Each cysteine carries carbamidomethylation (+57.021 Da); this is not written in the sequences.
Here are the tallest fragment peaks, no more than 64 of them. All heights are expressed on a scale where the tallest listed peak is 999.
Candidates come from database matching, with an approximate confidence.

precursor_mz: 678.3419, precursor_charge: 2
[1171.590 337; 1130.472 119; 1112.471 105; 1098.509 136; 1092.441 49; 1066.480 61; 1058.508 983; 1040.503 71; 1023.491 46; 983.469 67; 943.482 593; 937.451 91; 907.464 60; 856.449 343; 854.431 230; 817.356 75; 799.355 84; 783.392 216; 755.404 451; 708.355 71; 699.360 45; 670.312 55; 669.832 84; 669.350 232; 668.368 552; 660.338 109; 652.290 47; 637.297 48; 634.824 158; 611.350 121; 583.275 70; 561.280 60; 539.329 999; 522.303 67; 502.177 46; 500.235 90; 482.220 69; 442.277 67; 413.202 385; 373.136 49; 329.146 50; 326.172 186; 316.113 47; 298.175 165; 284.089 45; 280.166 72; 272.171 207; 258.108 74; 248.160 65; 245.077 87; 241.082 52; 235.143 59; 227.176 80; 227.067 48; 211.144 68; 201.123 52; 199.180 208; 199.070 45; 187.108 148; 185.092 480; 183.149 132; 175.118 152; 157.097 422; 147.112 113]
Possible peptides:
1) SPIDSTSEPPAVR (99%)
Modifications: none
Molecular formula: C57H94N16O22
Calculated mass: 1354.6729 Da
Error: -2.7 ppm
Share of listed intensity explained: 67%
Bonds covered: 10 of 12
Order taken from the database: P10-V12
Explained peaks: 157.097 = a2; 175.118 = y1; 183.149 = internal PI-28; 185.092 = b2; 211.144 = internal PI; 280.166 = b3-18; 298.175 = b3; 326.172 = y6-17^2; 413.202 = b4; 442.277 = y4; 482.220 = b5-18; 500.235 = b5; 522.303 = y5-17; 539.329 = y5; 583.275 = b6-18; 634.824 = y12^2; 668.368 = y6; 669.832 = precursor-17^2; 755.404 = y7; 817.356 = b8; 856.449 = y8; 943.482 = y9; 1040.503 = y10-18; 1058.508 = y10; 1171.590 = y11

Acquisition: The biological material was derived from Cricetulus griseus. Sample details: strain: CHO-K1 (monoclonal antibody producing); material: cells; medium: SFM-II; treatment: 37 °C (no shift). The protease used was trypsin. The instrument in this experiment was Orbitrap Eclipse; ions were fragmented by HCD.